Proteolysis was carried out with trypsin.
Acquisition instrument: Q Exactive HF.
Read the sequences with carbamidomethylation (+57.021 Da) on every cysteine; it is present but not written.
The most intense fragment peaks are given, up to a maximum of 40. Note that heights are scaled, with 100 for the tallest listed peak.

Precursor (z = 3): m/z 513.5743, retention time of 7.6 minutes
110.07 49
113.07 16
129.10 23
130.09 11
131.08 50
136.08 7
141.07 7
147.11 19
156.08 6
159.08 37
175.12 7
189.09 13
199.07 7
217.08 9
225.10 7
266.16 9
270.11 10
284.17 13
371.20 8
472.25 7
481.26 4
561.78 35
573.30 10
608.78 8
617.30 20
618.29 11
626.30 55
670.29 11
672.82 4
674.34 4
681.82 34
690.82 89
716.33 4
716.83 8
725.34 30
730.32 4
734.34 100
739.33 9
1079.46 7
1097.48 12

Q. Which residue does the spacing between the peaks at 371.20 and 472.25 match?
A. Subtraction gives 101.05, which matches the residue mass of threonine (T) (101.05).

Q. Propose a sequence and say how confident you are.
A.
- ASEEYRETTTSHK | confident

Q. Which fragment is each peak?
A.
imm H 110.07
y1-H2O 129.10
y1-NH3 130.09
a2 131.08
imm Y 136.08
b2-H2O 141.07
y1 147.11
b2 159.08
internal TS 189.09
internal SE-H2O 199.07
internal SE 217.08
internal SH 225.10
y2-H2O 266.16
b3-H2O 270.11
y2 284.17
y3 371.20
y4 472.25
y9 2+ 561.78
y5 573.30
y10-H2O 2+ 617.30
y10 2+ 626.30
y6 674.34
y11-H2O 2+ 681.82
y11 2+ 690.82
y12-H2O 2+ 725.34
y12 2+ 734.34

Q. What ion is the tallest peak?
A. The signal at m/z 734.34 is annotated y12 2+: the last 12 residues (SEEYRETTTSHK), charge 2+.